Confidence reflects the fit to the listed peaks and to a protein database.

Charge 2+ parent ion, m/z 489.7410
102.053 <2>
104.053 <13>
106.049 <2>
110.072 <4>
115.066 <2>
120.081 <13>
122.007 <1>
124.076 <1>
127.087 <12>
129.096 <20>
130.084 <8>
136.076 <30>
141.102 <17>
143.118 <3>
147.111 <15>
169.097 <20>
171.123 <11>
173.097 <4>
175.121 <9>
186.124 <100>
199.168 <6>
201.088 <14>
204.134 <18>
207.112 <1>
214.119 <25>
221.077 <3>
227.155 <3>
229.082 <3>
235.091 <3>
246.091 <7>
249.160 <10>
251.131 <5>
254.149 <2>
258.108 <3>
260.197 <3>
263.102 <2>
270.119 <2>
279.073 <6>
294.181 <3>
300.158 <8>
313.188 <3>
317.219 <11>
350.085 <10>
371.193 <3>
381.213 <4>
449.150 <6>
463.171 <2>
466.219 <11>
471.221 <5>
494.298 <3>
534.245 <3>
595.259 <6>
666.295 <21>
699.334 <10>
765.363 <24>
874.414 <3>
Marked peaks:
| m/z | ion |
|---|---|
| 147.11 | y1 |
| 204.13 | y2 |
| 317.22 | y3 |
| 466.22 | y4 |
| 595.26 | y5 |
| 666.30 | y6 |
| 765.36 | y7 |
| 214.12 | b2 |
| 313.19 | b3 |
| 130.08 | y1-NH3 |
| 186.12 | a2 |
| 201.09 | internal-AE |
| 300.16 | internal-VAE |
| 350.09 | internal-AEC[Methylthio] |
| 449.15 | internal-VAEC[Methylthio] |
| 463.17 | internal-AEC[Methylthio]L |
Candidate: NVVAEC[Methylthio]LGK - 0.99
Mods: methylthio (MMTS) blocking on C6; Theoretical neutral mass: 977.4674 Da; Matched intensity: 52%; Neutral mass: 977.467 Da; Order taken from the database: N1-V2

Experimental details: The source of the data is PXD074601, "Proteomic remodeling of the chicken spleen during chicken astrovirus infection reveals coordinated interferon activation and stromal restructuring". Sample: Gallus gallus. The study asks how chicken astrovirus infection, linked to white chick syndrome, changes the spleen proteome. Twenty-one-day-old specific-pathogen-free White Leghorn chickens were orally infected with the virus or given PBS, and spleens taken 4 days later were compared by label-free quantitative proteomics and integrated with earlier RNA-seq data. Sample conditions: strain: specific-pathogen-free White Leghorn; material: spleen; time: 4 days post-infection. The protein sample was treated with trypsin for digestion. Instrument for these spectra: Q Exactive.